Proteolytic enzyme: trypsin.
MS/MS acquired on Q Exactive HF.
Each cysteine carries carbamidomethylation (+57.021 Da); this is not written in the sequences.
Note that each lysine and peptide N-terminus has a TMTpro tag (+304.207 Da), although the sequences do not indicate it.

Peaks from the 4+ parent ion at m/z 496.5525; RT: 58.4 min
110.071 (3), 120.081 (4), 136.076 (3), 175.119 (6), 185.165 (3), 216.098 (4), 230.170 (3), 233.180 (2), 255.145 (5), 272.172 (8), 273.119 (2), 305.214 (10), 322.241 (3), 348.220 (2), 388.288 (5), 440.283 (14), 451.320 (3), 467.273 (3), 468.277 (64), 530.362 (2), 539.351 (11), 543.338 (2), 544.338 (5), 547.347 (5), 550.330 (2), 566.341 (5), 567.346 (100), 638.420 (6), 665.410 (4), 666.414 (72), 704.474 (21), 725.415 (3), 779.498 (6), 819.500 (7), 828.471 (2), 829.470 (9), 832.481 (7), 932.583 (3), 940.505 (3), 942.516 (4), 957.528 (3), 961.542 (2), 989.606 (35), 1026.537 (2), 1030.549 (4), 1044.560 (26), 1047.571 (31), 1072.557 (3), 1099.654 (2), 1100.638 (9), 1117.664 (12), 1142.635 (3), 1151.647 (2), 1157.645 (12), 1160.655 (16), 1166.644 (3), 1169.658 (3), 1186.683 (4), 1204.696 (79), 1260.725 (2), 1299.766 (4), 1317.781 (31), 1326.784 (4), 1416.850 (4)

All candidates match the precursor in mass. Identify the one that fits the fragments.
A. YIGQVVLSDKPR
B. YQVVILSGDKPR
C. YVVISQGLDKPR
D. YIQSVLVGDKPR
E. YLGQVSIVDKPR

YVVISQGLDKPR, labeled C. Matching the b and y ions to the spectrum gives 5 for A, 5 for B, 14 for C, 5 for D and 5 for E.

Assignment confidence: very high, 99%
What each peak is:
* 136.076 = immonium Y
* 175.119 = y1
* 216.098 = int SQ
* 255.145 = y2-NH3
* 272.172 = y2
* 273.119 = int SQG
* 305.214 = cleaved tag
* 440.283 = a1
* 468.277 = b1
* 530.362 = int KP
* 539.351 = a2
* 550.330 = y7-H2O²⁺
* 567.346 = b2
* 638.420 = a3
* 666.414 = b3
* 704.474 = y3
* 779.498 = b4
* 819.500 = y4
* 932.583 = y5
* 989.606 = y6
* 1099.654 = y7-H2O
* 1100.638 = y7-NH3
* 1117.664 = y7
* 1186.683 = y8-H2O
* 1204.696 = y8
* 1299.766 = y9-H2O
* 1317.781 = y9
* 1416.850 = y10